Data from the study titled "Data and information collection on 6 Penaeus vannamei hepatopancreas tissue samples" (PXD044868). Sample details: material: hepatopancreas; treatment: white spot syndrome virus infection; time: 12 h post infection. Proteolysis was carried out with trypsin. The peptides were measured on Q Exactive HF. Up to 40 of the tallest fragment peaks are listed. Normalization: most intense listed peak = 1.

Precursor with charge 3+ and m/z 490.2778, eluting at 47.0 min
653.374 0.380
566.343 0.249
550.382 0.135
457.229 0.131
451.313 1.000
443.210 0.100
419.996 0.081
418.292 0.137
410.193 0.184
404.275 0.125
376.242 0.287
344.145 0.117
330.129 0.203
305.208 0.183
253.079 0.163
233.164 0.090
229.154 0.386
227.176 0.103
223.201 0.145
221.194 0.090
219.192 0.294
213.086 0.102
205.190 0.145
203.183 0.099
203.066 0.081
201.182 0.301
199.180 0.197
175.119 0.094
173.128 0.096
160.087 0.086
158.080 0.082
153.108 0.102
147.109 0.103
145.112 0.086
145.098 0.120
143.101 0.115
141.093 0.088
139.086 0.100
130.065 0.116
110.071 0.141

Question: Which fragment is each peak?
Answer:
a2+	199.180
b2+	227.176
int DDV	330.129
int LDD	344.145
int LDDV	443.210
y1+	451.313
b4+	457.229
y2+	566.343
y3+	653.374

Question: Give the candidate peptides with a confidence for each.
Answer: LLDDVFLSDK[iTRAQ8plex], probability 99%